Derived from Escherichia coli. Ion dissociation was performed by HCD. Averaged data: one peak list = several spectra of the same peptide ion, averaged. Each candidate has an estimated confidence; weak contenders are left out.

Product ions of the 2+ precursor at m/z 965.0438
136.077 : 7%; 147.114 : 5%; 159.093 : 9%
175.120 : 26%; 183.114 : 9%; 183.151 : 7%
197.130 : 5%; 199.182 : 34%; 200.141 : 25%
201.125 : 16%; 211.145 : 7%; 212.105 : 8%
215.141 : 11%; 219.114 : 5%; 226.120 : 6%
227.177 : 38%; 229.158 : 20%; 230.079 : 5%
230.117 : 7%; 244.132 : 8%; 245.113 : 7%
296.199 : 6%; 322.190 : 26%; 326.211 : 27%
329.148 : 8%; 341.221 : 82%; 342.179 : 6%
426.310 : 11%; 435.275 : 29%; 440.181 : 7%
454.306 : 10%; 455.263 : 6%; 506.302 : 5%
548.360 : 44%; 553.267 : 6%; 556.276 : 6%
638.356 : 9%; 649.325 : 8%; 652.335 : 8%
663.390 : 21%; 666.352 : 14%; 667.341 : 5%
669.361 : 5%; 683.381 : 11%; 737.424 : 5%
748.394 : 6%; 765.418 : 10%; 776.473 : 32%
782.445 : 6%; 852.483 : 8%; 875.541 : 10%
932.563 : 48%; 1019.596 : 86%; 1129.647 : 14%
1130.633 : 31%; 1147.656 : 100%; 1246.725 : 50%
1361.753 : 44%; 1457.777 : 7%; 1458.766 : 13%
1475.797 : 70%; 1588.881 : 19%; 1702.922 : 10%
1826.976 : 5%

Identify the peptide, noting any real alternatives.
LLNLNDVQSGVLDIIFR
ID confidence: 0.99

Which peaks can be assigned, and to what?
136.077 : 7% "?"; 147.114 : 5% "?"; 159.093 : 9% "?"
175.120 : 26% "y(1)"; 183.114 : 9% "?"; 183.151 : 7% "?"
197.130 : 5% "?"; 199.182 : 34% "a(2)"; 200.141 : 25% "?"
201.125 : 16% "?"; 211.145 : 7% "?"; 212.105 : 8% "?"
215.141 : 11% "?"; 219.114 : 5% "?"; 226.120 : 6% "SGV-H2O internal"
227.177 : 38% "b(2)"; 229.158 : 20% "?"; 230.079 : 5% "ND internal"
230.117 : 7% "?"; 244.132 : 8% "SGV internal"; 245.113 : 7% "?"
296.199 : 6% "?"; 322.190 : 26% "y(2)"; 326.211 : 27% "?"
329.148 : 8% "NDV internal"; 341.221 : 82% "b(3)"; 342.179 : 6% "NLN internal"
426.310 : 11% "a(4)"; 435.275 : 29% "y(3)"; 440.181 : 7% "?"
454.306 : 10% "b(4)"; 455.263 : 6% "LNLN internal"; 506.302 : 5% "?"
548.360 : 44% "y(4)"; 553.267 : 6% "?"; 556.276 : 6% "?"
638.356 : 9% "?"; 649.325 : 8% "?"; 652.335 : 8% "?"
663.390 : 21% "y(5)"; 666.352 : 14% "b(6)-NH3"; 667.341 : 5% "?"
669.361 : 5% "?"; 683.381 : 11% "b(6)"; 737.424 : 5% "?"
748.394 : 6% "?"; 765.418 : 10% "b(7)-NH3"; 776.473 : 32% "y(6)"
782.445 : 6% "b(7)"; 852.483 : 8% "?"; 875.541 : 10% "y(7)"
932.563 : 48% "y(8)"; 1019.596 : 86% "y(9)"; 1129.647 : 14% "y(10)-H2O"
1130.633 : 31% "y(10)-NH3"; 1147.656 : 100% "y(10)"; 1246.725 : 50% "y(11)"
1361.753 : 44% "y(12)"; 1457.777 : 7% "y(13)-H2O"; 1458.766 : 13% "y(13)-NH3"
1475.797 : 70% "y(13)"; 1588.881 : 19% "y(14)"; 1702.922 : 10% "y(15)"
1826.976 : 5% "?"

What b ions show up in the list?
b2, b3, b4, b6 and b7.

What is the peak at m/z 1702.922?
m/z: 1702.922 | Ion: y(15) | Description: the last 15 residues (NLNDVQSGVLDIIFR), charge 1+